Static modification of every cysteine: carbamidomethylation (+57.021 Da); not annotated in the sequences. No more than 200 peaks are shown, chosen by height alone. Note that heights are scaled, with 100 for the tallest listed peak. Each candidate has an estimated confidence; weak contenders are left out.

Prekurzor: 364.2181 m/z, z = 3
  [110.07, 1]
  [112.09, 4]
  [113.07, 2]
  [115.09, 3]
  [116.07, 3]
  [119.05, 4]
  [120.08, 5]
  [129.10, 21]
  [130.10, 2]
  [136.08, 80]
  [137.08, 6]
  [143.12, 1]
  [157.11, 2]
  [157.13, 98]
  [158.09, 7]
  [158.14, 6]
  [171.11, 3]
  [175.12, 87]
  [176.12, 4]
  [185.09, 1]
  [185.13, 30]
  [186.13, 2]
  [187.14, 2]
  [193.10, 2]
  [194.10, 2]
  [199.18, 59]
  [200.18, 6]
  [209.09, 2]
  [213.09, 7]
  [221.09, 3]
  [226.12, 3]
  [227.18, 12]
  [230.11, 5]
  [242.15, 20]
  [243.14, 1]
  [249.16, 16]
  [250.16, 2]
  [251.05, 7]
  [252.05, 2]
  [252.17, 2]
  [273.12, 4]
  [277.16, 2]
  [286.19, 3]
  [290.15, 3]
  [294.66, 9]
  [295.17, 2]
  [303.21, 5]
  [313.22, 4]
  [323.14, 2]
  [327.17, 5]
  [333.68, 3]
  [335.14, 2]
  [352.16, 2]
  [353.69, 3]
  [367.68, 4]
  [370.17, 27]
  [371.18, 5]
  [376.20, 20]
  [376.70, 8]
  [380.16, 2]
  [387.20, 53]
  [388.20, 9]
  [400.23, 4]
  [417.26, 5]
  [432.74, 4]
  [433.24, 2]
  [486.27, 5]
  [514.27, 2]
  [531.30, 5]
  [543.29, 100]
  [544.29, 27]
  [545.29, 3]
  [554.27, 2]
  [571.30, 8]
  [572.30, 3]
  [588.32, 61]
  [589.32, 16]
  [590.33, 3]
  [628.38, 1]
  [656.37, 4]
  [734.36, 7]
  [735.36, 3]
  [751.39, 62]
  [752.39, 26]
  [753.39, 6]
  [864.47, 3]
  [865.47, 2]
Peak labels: 175.12: y(1) | 136.08: imm Y | 751.39: y(6) | 588.32: y(5) | 199.18: a(2) | 752.39: y(6) iso1 | 376.20: y(6)^2 | 249.16: IY-CO internal | 589.32: y(5) iso1 | 227.18: b(2) | 294.66: y(5)^2 | 571.30: y(5)-NH3 | 376.70: y(6)^2 iso1 | 734.36: y(6)-NH3 | 158.09: y(1)-NH3 | 137.08: imm Y iso1 | 200.18: a(2) iso1 | 753.39: y(6) iso2 | 531.30: y(4) | 417.26: y(3) | 303.21: y(2) | 656.37: b(6)-H2O | 176.12: y(1) iso1 | 112.09: imm R-NH3 | 432.74: y(7)^2 | 400.23: y(3)-NH3 | 367.68: y(6)-NH3^2 | 864.47: y(7) | 572.30: y(5)-NH3 iso1 | 286.19: y(2)-NH3 | 735.36: y(6)-NH3 iso1 | 590.33: y(5) iso2 | 221.09: YG internal | 193.10: YG-CO internal | 295.17: y(5)^2 iso1 | 277.16: IY internal | 335.14: YGN internal | 865.47: y(7) iso1 | 514.27: y(4)-NH3 | 250.16: IY-CO internal iso1 | 433.24: y(7)^2 iso1 | 157.11: y(1)-H2O | 243.14: NK internal
Candidates, best first:
1. ILIYGNNKR (firm, 99%)
Modified residues: none
Theoretical neutral mass: 1089.6295 Da
Error: +2.7 ppm
Matched intensity: 54%
Bond coverage: 7 of 8
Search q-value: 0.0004
Protein match: Immmunoglobulin lambda light chain variable region (IGL, A0A0A1E6F7)
Residues: 67-75
Neutral mass: 1089.632 Da

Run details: The sample was taken from Equus caballus. Sample details: material: synovial fluid; extract: native (no depletion). Proteolysis was carried out with trypsin. MS/MS acquired on Q Exactive.